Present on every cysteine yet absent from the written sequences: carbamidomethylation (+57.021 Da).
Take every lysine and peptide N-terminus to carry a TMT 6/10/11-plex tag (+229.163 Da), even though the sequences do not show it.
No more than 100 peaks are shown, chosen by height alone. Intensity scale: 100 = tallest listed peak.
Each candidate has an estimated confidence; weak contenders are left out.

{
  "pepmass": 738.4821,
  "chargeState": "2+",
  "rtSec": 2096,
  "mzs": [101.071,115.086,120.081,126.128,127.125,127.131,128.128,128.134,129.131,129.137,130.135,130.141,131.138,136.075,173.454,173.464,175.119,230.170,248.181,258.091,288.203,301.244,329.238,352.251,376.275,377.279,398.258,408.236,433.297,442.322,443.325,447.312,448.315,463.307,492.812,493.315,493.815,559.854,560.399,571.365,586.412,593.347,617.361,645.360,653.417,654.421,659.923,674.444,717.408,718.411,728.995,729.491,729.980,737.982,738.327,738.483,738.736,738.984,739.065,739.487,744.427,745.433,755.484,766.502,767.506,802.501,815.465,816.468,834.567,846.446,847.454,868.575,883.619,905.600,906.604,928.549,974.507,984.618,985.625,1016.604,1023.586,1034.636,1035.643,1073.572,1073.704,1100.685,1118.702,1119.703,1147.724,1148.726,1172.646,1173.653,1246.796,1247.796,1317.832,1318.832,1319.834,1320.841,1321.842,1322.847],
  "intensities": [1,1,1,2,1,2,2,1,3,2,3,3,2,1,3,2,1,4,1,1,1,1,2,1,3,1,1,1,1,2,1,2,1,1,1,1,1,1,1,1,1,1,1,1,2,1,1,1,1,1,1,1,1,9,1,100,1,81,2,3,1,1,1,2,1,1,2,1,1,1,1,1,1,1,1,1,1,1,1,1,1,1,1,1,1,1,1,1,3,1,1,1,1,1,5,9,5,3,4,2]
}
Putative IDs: none found

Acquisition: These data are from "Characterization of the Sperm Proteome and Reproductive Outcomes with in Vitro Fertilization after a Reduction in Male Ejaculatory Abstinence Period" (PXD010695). The analysed material came from Homo sapiens. Sample conditions: material: sperm from semen; clinical group: normal. Digestion protease: trypsin. The measurements used Orbitrap Fusion as the mass spectrometer and HCD for fragmentation.